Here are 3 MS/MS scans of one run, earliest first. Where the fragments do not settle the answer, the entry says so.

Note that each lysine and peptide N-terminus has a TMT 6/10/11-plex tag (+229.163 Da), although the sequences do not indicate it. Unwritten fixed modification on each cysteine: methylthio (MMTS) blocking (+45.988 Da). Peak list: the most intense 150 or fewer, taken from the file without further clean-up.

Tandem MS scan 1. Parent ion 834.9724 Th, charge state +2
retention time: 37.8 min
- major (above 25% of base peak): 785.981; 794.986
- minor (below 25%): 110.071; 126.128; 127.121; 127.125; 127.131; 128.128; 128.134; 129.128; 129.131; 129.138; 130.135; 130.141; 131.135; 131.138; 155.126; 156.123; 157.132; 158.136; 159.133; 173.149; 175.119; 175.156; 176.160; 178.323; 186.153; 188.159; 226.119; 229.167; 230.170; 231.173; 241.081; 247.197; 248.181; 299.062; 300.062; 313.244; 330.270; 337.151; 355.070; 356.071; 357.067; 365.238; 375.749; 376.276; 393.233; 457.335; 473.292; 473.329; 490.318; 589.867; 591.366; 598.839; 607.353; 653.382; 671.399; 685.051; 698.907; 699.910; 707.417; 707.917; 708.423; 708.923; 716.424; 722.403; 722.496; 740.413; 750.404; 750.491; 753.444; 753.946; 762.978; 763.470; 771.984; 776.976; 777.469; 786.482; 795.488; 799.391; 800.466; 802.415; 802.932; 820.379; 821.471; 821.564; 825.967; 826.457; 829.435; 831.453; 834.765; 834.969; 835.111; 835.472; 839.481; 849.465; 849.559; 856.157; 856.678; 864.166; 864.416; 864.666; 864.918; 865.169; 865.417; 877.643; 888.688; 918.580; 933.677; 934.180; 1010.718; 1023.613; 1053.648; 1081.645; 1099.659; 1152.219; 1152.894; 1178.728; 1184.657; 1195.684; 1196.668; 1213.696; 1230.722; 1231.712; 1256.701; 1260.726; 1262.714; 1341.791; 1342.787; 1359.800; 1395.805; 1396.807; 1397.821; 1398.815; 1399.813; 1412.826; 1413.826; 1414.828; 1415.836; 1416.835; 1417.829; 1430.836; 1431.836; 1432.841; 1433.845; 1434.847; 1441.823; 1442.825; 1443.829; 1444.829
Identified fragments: 376.28: y1, 490.32: y2, 653.38: y3, 820.38: y4, 393.23: b1, 750.49: b2, 849.56: b3, 473.29: y2-NH3, 722.40: y4-H3PO4, 821.47: y5-H3PO4, 1178.73: y6-H3PO4, 589.87: y6-H3PO4++, 918.58: b4-H3PO4, 1081.65: b5-H3PO4, 1195.68: b6-H3PO4, 365.24: a1, 722.50: a2, 821.56: a3, 785.98: p-H3PO4++, 825.97: p-H2O++, 826.46: p-NH3++, 834.97: p++, 457.34: KV internal, 230.17: whole tag, 126.13: tag reporter, 127.12: tag reporter, 127.13: tag reporter, 127.13: tag reporter, 128.13: tag reporter, 128.13: tag reporter, 129.13: tag reporter, 129.13: tag reporter, 129.14: tag reporter, 130.14: tag reporter, 130.14: tag reporter, 131.14: tag reporter, 131.14: tag reporter, 231.17: whole tag 13C, 786.48: p-H3PO4++ 13C, 835.47: p++ 13C
Peptide call: YKVS[Phospho]YNK
P(correct): 0.99
Close rivals: none in contention
Intensity explained: 65%
Bond coverage: 6 of 6

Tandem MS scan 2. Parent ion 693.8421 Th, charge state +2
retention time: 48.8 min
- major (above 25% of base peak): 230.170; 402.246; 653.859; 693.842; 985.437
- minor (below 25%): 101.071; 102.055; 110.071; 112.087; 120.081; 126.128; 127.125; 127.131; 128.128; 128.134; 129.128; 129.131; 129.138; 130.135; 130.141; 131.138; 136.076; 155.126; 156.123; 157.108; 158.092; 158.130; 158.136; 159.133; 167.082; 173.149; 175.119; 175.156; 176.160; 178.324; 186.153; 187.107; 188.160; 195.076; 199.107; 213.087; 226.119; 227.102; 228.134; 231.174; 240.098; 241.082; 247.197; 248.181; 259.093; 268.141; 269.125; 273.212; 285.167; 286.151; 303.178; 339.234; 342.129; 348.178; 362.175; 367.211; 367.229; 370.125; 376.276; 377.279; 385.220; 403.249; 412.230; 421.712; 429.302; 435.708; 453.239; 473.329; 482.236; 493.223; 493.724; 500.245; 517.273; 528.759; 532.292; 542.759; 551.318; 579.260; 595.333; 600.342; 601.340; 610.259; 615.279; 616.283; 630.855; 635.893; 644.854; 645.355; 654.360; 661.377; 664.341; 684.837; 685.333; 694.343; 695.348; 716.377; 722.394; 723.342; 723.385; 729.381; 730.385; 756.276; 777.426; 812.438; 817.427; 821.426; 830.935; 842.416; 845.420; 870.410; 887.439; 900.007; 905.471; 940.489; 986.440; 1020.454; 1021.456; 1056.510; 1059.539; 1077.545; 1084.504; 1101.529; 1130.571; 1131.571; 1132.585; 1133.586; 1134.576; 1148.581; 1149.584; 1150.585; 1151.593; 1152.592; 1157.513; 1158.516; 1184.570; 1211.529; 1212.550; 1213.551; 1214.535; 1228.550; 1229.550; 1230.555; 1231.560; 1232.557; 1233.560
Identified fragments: 175.12: y1, 303.18: y2, 402.25: y3, 517.27: y4, 664.34: y5, 777.43: y6, 1020.45: y7, 367.23: b1, 610.26: b2, 723.34: b3, 870.41: b4, 435.71: b4++, 985.44: b5, 493.22: b5++, 1084.50: b6, 542.76: b6++, 157.11: y1-H2O, 158.09: y1-NH3, 285.17: y2-H2O, 286.15: y2-NH3, 385.22: y3-NH3, 500.25: y4-NH3, 339.23: a1, 842.42: a4, 1056.51: a6, 644.85: p-H3PO4++, 684.84: p-H2O++, 693.84: p++, 228.13: VQ internal, 101.07: immonium Q, 110.07: immonium H, 112.09: immonium R-NH3, 120.08: immonium F, 136.08: immonium Y, 230.17: whole tag, 126.13: tag reporter, 127.13: tag reporter, 127.13: tag reporter, 128.13: tag reporter, 128.13: tag reporter, 129.13: tag reporter, 129.13: tag reporter, 129.14: tag reporter, 130.14: tag reporter, 130.14: tag reporter, 131.14: tag reporter, 231.17: whole tag 13C, 403.25: y3 13C, 493.72: b5++ 13C, 645.36: p-H3PO4++ 13C, 685.33: p-H2O++ 13C, 694.34: p++ 13C, 986.44: b5 13C, 1021.46: y7 13C
Peptide call: HY[Phospho]LFDVQR
P(correct): 0.99
Close rivals: none in contention
Intensity explained: 67%
Bond coverage: 7 of 7

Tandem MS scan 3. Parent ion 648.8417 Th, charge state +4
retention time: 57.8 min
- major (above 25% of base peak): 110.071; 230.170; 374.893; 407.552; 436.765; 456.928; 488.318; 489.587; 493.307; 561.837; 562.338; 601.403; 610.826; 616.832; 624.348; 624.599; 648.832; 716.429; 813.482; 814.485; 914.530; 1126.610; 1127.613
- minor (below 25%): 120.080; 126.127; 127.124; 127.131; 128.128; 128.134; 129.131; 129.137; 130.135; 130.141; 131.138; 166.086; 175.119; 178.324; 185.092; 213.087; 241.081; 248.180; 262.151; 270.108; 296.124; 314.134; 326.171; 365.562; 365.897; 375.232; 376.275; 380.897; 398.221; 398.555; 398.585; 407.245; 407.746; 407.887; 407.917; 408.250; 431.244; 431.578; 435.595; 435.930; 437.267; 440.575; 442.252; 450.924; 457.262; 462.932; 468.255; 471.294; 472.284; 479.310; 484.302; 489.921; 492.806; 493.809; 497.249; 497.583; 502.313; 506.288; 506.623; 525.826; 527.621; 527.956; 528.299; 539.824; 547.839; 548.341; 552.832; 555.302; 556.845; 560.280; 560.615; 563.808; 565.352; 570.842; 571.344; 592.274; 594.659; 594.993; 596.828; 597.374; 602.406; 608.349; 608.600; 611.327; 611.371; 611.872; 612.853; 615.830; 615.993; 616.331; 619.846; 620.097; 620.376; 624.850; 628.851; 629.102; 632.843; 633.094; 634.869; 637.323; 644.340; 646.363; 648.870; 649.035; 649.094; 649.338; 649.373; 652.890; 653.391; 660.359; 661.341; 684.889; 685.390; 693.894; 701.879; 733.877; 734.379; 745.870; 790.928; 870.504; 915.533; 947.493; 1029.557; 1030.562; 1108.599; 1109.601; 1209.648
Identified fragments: 175.12: y1, 262.15: y2, 488.32: y4, 601.40: y5, 716.43: y6, 813.48: y7, 407.25: y7++, 914.53: y8, 1029.56: y9, 1126.61: y10, 563.81: y10++, 637.32: y11++, 610.83: b6++, 407.55: b6+++, 660.36: b7++, 440.58: b7+++, 733.88: b8++, 489.59: b8+++, 560.28: b10+++, 471.29: y4-NH3, 1108.60: y10-H2O, 1209.65: y11-CH4SO, 436.77: b4-H3PO4++, 493.31: b5-H3PO4++, 561.84: b6-H3PO4++, 611.37: b7-H3PO4++, 684.89: b8-H3PO4++, 790.93: b10-H3PO4++, 947.49: b13-H3PO4++, 624.35: p-H3PO4++++, 632.84: p-CH4SO++++, 644.34: p-H2O++++, 185.09: PD-CO internal, 213.09: PD internal, 296.12: PDT-H2O internal, 314.13: PDT internal, 326.17: PDI internal, 110.07: immonium H, 230.17: whole tag, 126.13: tag reporter, 127.12: tag reporter, 127.13: tag reporter, 128.13: tag reporter, 128.13: tag reporter, 129.13: tag reporter, 129.14: tag reporter, 130.14: tag reporter, 130.14: tag reporter, 131.14: tag reporter, 407.75: y7++ 13C, 407.89: b6+++ 13C, 408.25: y7++ 13C2, 437.27: b4-H3PO4++ 13C, 489.92: b8+++ 13C, 493.81: b5-H3PO4++ 13C, 560.62: b10+++ 13C, 562.34: b6-H3PO4++ 13C, 602.41: y5 13C, 611.33: b6++ 13C, 611.87: b7-H3PO4++ 13C, 624.60: p-H3PO4++++ 13C, 624.85: p-H3PO4++++ 13C2, 633.09: p-CH4SO++++ 13C, 685.39: b8-H3PO4++ 13C, 734.38: b8++ 13C, 814.49: y7 13C, 915.53: y8 13C, 1030.56: y9 13C, 1109.60: y10-H2O 13C, 1127.61: y10 13C
Peptide call: DKTS[Phospho]IHVM[Oxidation]PDTPDILLSR
P(correct): 0.75
Close rivals: DKT[Phospho]SIHVM[Oxidation]PDTPDILLSR 0.25
These differ only in where the modification sits.

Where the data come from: Material from Mus musculus was analysed. Conditions of this sample: strain: C57BL/6J; material: quadriceps muscle; extract: TiO2 phosphopeptide enrichment (acetyl-lysine flow-through); sex: male; mixed groups: young, aged, aged + Corylin, pooled reference. The enzyme used for digestion was trypsin. Data were collected on Orbitrap Fusion Lumos.